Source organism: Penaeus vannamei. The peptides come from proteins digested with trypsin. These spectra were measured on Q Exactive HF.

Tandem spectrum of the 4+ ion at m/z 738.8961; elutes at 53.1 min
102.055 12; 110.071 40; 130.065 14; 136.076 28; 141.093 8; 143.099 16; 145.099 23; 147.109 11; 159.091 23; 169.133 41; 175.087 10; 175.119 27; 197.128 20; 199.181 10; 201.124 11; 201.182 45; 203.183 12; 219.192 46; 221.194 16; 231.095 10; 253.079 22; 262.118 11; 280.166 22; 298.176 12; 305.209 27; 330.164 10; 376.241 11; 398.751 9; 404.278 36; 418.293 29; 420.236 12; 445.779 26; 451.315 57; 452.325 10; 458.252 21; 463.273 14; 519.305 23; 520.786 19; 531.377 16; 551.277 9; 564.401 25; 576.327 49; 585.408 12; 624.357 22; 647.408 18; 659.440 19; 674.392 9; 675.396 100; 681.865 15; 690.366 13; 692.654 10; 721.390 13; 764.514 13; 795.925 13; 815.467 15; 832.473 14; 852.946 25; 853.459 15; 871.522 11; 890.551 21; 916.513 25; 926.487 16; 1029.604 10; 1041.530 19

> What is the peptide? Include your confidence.
(itraq8)-VN(deam)GVPVTEFNLDDLEDK(itraq8)PWR - near certain

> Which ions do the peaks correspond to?
imm E 102.06; imm W 159.09; y1 175.12; int PVT-H2O 280.17; int PVT 298.18; int VTE 330.16; b1 404.28; y4^2 445.78; y3 458.25; b2 519.31; b3 576.33; y7^2 624.36; b4 675.40; y8^2 681.87; y10^2 795.93; y11^2 852.95; b6 871.52; y4 890.55; y12^2 926.49; y14^2 1041.53

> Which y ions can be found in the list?
y1, y3, y4, y7, y8, y10, y11, y12 and y14.

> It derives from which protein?
Putative pre-mRNA 3 (C7M84_020827, A0A3R7P508), residues 74 to 93.

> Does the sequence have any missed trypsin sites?
The peptide contains none.

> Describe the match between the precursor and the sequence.
Taking 738.8945 as the calculated m/z, the error equals +2.1 ppm.